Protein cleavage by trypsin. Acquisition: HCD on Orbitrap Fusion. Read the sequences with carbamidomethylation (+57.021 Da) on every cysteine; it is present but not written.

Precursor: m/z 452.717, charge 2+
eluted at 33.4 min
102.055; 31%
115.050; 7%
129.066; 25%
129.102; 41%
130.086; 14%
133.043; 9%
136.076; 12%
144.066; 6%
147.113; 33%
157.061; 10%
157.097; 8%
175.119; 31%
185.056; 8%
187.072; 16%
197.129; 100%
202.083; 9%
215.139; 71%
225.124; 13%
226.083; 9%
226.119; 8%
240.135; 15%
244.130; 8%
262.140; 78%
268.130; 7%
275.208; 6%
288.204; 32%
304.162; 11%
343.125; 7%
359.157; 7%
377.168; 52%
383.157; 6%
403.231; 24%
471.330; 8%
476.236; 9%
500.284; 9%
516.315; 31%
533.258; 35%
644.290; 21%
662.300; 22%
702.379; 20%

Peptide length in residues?
The peptide has 8 residues.

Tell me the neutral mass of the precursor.
903.419 Da, which is the difference m/z − 1.00728 multiplied by 2.

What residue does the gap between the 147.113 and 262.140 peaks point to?
For a gap of 115.027, the match is aspartate (D), with residue mass 115.027.

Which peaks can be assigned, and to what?
* 262.140 = y2+
* 215.139 = a2+
* 377.168 = y3+
* 129.102 = y1-H2O+
* 533.258 = y5+
* 147.113 = y1+
* 102.055 = a1+
* 662.300 = y6+
* 644.290 = y6-H2O+
* 187.072 = EG internal
* 130.086 = y1-NH3+
* 225.124 = b2-H2O+
* 476.236 = y4+
* 157.097 = GV internal
* 244.130 = y2-H2O+
* 359.157 = y3-H2O+

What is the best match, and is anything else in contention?
* EIEGVDDK [99%]

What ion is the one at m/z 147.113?
That's y1+ at m/z 147.113, in other words the last residue (K), charge 1+.

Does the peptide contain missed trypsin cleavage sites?
The peptide contains none.

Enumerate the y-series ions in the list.
y1, y2, y3, y4, y5 and y6.

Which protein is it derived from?
Outer membrane protein, OMP85 family (HMPREF0397_1768, D5REY3), residues 500 to 507.